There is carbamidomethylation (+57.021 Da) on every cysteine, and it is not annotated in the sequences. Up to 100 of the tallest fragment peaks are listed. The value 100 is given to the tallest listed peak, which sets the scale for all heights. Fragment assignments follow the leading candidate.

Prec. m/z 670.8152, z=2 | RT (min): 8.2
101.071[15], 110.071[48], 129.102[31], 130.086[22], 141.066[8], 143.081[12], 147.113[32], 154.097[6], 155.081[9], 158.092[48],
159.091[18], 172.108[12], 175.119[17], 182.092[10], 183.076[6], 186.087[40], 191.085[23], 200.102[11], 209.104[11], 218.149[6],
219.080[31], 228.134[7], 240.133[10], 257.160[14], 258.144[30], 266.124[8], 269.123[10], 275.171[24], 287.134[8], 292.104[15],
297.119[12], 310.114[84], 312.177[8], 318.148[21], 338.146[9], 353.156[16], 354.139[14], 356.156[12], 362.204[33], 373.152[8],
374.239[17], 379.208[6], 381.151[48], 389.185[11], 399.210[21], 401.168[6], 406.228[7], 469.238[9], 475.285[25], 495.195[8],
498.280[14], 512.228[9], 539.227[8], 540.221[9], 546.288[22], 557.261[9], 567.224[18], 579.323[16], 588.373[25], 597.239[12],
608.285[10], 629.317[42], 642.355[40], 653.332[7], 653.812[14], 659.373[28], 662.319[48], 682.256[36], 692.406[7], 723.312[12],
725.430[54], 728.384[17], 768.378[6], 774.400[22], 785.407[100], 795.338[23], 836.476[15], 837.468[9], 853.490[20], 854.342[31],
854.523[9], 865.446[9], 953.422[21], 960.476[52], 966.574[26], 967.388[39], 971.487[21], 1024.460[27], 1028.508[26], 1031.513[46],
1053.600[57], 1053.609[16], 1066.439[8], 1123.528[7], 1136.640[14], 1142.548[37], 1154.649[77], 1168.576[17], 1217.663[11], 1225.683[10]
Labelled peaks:
ion	m/z
y1 +K	147.113
y2 +Q	275.171
y3 +V	374.239
y5 +GD	546.288
y6 +I	659.373
y7 +D	774.400
y8 +W	960.476
y9 +A	1031.513
y10 +H	1168.576
b3 +DGH	310.114
b4 +A	381.151
b5 +W	567.224
b6 +D	682.256
b7 +I	795.338
b9 +GD	967.388
y1-H2O	129.102
y1-NH3	130.086
y2-H2O	257.160
y2-NH3	258.144
b3-H2O	292.104
a4	353.156
int(GHA)	266.124
int(AWD)	373.152
int(DIGD)	401.168
imm. Q	101.071
imm. H	110.071
imm. W	159.091
Peptide call: DGHAWDIGDVQK [0.99]
Error: +0.1 ppm
Backbone bonds with an ion: 9 of 11
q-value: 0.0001
Looks chimeric with: NATSLQHLLSGAK [z=2] - b2 186.087, y2 218.149, b3 287.134, y4 362.204, y5 475.285, y6 588.373, y7 725.430, y8 853.490, b8 865.446, y9 966.574, y10 1053.600, y11 1154.649, y12 1225.683

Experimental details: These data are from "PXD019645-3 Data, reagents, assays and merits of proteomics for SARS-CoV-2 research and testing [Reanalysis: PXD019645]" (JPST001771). Sample conditions: material: cells. Protease for the digest: trypsin. Spectra were acquired on Orbitrap Fusion Lumos.